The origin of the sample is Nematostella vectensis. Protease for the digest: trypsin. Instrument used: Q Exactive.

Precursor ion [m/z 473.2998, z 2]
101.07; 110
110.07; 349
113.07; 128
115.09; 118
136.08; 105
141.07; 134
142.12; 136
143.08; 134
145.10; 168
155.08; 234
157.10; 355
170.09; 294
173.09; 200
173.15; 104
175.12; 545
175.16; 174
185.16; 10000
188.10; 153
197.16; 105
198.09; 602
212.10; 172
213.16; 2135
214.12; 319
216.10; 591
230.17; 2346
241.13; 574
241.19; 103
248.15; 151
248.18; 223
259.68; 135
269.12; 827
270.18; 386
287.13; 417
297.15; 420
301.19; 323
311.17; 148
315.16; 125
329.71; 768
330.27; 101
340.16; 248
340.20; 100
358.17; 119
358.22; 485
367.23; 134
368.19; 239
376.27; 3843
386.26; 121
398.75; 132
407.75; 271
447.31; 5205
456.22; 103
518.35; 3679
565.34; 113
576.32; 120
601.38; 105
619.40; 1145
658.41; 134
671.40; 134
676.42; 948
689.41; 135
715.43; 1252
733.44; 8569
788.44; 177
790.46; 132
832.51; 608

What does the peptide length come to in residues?
Length: 8 residues.

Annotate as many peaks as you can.
ion	m/z
y1	376.27
y2	447.31
y3	518.35
y4	619.40
y5	676.42
y6	733.44
y7	832.51
b2	213.16
b3	270.18
y4-H2O	601.38
y4-H2O++	301.19
y5-H2O	658.41
y5-H2O++	329.71
y6-H2O	715.43
y6-H2O++	358.22
y7-H2O++	407.75
a2	185.16
internal-AA-CO	115.09
internal-AA	143.08
internal-TA-CO	145.10
internal-TA-H2O	155.08
internal-VG	157.10
internal-TA	173.09
internal-GGT-H2O	198.09
internal-VGG	214.12
internal-GGT	216.10
internal-GGTA	287.13
internal-VGGT	315.16
whole tag	230.17

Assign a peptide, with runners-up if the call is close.
IVGGTAAK[TMT6plex]
Confidence in the match: near certain, 99%

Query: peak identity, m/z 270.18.
The identity of the m/z 270.18 peak is b3: the first 3 residues (IVG), charge 1+.

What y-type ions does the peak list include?
y1, y2, y3, y4, y5, y6 and y7.